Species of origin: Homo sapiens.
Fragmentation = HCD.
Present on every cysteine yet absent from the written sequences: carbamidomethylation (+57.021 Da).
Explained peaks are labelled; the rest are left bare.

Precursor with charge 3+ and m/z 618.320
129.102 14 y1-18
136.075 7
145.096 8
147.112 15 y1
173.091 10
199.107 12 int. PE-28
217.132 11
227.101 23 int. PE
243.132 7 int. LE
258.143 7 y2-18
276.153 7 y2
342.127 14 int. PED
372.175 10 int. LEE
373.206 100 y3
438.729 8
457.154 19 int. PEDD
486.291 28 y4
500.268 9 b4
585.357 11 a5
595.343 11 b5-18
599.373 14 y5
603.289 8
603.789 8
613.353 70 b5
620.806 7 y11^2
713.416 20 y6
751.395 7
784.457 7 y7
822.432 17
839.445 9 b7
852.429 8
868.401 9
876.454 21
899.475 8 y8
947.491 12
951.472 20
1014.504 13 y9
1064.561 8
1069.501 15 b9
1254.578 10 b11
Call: KLEELPEDDANLLPEK (prob. 0.99)
Elemental formula: C81H133N19O30 | Calculated monoisotopic mass: 1851.9466 Da | Intensity explained: 74% | Species: Homo sapiens